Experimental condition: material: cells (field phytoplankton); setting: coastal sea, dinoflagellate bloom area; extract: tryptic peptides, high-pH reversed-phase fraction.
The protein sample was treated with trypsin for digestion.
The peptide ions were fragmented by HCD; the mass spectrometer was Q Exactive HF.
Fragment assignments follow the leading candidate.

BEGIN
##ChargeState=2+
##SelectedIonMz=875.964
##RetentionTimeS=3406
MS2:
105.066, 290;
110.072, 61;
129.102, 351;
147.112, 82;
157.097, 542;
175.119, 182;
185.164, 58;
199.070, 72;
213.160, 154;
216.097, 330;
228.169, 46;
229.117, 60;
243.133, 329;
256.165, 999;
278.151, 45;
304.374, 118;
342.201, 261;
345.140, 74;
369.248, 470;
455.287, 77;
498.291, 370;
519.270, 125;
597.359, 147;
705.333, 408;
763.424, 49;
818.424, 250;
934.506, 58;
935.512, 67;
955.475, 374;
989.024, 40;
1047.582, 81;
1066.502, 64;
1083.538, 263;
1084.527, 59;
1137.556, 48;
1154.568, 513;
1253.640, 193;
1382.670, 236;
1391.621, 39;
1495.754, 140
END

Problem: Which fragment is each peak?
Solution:
ion	m/z
imm(H)	110.072
a1	129.102
b1	157.097
y1	175.119
int VL-28	185.164
int VL	213.160
a2	228.169
int EV	229.117
int LE	243.133
b2	256.165
int VLE	342.201
b3	369.248
b4	498.291
y4	519.270
b5	597.359
y6	705.333
y7	818.424
y8	955.475
y9-17	1066.502
y9	1083.538
y10	1154.568
y11	1253.640
y12	1382.670
y13	1495.754

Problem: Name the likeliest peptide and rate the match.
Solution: (carb)-LVLEVAQHLGENMVR (very likely)